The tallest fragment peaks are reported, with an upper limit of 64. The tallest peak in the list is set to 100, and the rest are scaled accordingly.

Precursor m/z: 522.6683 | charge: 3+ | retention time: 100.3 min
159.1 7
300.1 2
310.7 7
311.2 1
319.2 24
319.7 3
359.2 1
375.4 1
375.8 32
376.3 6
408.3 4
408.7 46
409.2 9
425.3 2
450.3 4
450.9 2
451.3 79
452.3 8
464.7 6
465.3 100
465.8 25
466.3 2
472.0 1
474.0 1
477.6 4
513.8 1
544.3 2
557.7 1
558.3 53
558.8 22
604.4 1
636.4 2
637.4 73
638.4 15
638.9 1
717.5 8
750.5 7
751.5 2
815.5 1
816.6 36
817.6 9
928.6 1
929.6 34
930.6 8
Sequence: (tmtpro)-LADLVLWK(tmtpro)
Certainty: 0.95
Modifications: a TMTpro tag on the N-terminus and a TMTpro tag on K8; Formula: C63[13C]14H126N12[15N]4O17; Calculated mass: 1564.9838 Da; Precursor mass error: -0.5 ppm; Share of listed intensity explained: 83%; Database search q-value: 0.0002; Order not shown by the fragments: L1-D3
Ion assignments: 159.1: imm(W) | 319.2: y2^2+ | 375.8: y3^2+ | 408.7: b5^2+ | 425.3: y4^2+ | 451.3: y1 | 452.3: y1 M+1 | 465.3: b6^2+ | 558.3: b7^2+ | 604.4: b3 | 637.4: y2 | 638.4: y2 M+1 | 717.5: b4 | 750.5: y3 | 751.5: y3 M+1 | 816.6: b5 | 817.6: b5 M+1 | 929.6: b6 | 930.6: b6 M+1

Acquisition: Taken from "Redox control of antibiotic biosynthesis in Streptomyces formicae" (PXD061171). The biological source of the sample is Streptomyces formicae. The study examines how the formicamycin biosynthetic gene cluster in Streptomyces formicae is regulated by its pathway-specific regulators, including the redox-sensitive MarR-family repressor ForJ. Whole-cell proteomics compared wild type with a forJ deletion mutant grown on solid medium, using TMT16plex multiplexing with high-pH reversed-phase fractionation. Sample conditions: material: whole-cell biomass; medium: SFM agar; time: 5 days growth. The protein sample was treated with trypsin for digestion. For these measurements the instrument was Orbitrap Eclipse and fragmentation was done by CID. MS2 resolution: low (0.5 m/z tolerance).